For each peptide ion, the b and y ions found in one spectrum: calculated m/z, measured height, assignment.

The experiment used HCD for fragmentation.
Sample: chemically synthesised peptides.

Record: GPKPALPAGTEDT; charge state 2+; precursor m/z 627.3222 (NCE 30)
- 120.066: 0.110 y1
- 155.081: 0.120 b2
- 235.092: 0.230 y2
- 283.176: 0.260 b3
- 331.205: 0.050 b7++
- 364.135: 0.050 y3
- 366.724: 0.030 b8++
- 380.229: 0.020 b4
- 395.235: 0.060 b9++
- 445.758: 0.100 b10++
- 451.266: 0.100 b5
- 465.183: 0.020 y4
- 510.280: 0.050 b11++
- 522.204: 0.040 y5
- 564.350: 1.000 b6
- 567.793: 0.070 b12++
- 593.241: 0.020 y6
- 661.403: 0.030 b7
- 690.294: 0.490 y7
- 732.440: 0.180 b8
- 789.462: 0.120 b9
- 803.378: 0.030 y8
- 890.509: 0.120 b10
- 971.468: 0.060 y10
- 1019.552: 0.130 b11
- 1134.579: 0.030 b12

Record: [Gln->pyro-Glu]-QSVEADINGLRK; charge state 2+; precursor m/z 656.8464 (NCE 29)
- 147.113: 0.120 y1
- 199.071: 0.020 b2
- 298.140: 0.520 b3
- 303.214: 0.210 y2
- 350.727: 0.120 y6++
- 408.240: 0.130 y7++
- 416.298: 0.080 y3
- 427.182: 0.910 b4
- 443.759: 0.630 y8++
- 473.319: 0.430 y4
- 498.219: 0.350 b5
- 508.280: 0.540 y9++
- 557.814: 0.200 y10++
- 587.362: 0.950 y5
- 601.330: 0.040 y11++
- 613.246: 0.390 b6
- 700.446: 0.820 y6
- 726.330: 0.050 b7
- 815.473: 1.000 y7
- 886.510: 0.850 y8
- 897.395: 0.050 b9
- 1015.553: 0.300 y9
- 1166.580: 0.080 b11

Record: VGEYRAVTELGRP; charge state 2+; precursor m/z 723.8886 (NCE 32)
- 116.071: 0.170 y1
- 157.097: 0.050 b2
- 272.172: 0.030 y2
- 286.140: 0.100 b3
- 329.193: 0.050 y3
- 442.277: 0.290 y4
- 503.254: 0.050 b9++
- 571.320: 0.050 y5
- 581.322: 1.000 y10++
- 605.304: 0.120 b5
- 645.844: 0.030 y11++
- 666.357: 0.850 b12++
- 672.367: 0.170 y6
- 676.341: 0.050 b6
- 771.436: 0.110 y7
- 775.410: 0.060 b7
- 842.473: 0.260 y8
- 876.457: 0.030 b8
- 1005.500: 0.300 b9
- 1118.584: 0.070 b10
- 1175.605: 0.060 b11
- 1331.707: 0.030 b12